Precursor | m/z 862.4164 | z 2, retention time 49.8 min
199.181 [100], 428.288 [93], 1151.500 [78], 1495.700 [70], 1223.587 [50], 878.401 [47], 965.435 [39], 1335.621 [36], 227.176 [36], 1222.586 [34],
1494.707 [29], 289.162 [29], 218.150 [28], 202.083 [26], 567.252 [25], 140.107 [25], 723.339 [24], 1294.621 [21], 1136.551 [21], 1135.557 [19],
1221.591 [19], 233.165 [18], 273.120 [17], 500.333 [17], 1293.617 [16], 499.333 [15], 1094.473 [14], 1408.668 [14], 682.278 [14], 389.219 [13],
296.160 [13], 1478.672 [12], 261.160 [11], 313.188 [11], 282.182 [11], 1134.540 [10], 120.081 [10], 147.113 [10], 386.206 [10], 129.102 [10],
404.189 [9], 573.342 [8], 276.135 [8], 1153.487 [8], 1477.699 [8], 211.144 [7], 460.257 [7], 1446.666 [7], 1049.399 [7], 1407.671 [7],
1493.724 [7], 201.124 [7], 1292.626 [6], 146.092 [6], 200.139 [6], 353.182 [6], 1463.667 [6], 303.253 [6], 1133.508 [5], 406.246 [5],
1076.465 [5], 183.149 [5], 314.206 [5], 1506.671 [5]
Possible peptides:
  IFQK(+56.03)GESPVDYDGGR [90%]
Chemical formula: C76H114N20O26; Calculated mass: 1722.8213 Da; Precursor error: -1.8 ppm; Matched intensity: 32%; From protein: Protein disulfide-isomerase A6 (PDIA6, Q15084); Position in protein: 242-256; Protein's organism: Homo sapiens; Neutral mass: 1722.818 Da; Residues whose order the peaks leave open: I1-F2, P8-V9, G13-R15
Assigned peaks: imm. F = 120.081; a(2) = 233.165; b(2) = 261.160; y(3) = 289.162; b(3) = 389.219; y(4) = 404.189; FQK(+56.03) internal = 460.257; y(5) = 567.252; b(4) = 573.342; y(6) = 682.278; y(13)-H2O(2+) = 723.339; y(8) = 878.401; y(9) = 965.435; y(10)-H2O = 1076.465; y(10) = 1094.473; y(11) = 1151.500; y(12) = 1335.621; y(13)-NH3 = 1446.666; y(13) = 1463.667

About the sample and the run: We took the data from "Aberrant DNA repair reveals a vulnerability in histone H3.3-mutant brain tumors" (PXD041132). organism=Homo sapiens. Sample conditions: strain: U2OS; material: cells (histone gel bands from total extract). The enzyme used for digestion was trypsin. Instrument: Q Exactive HF; fragmentation: HCD.